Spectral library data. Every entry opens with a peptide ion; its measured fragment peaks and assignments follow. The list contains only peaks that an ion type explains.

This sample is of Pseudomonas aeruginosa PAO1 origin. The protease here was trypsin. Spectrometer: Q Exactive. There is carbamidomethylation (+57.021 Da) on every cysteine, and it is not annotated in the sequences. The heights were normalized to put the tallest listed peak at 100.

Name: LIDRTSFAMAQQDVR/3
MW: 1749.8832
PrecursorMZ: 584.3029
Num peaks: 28
175.09 12 int. AM-CO
175.12 43 y1
199.18 20 a2
200.10 5 int. AQ
203.08 5 int. AM
274.19 81 y2
314.17 5 y5-H2O 2+
358.69 4 y6 2+
389.21 12 y3
500.24 4 y4-NH3
517.27 42 y4
627.32 4 y5-H2O
628.31 20 y5-NH3
645.33 64 y5
686.38 13 b6
699.35 12 y6-NH3
716.37 84 y6
762.87 21 y13 2+
805.45 13 a7
819.41 4 y14 2+
833.44 28 b7
847.41 41 y7
876.49 27 a8
904.49 100 b8
918.45 17 y8
1007.54 12 a9
1035.52 30 b9
1106.57 11 b10
Match confidence: high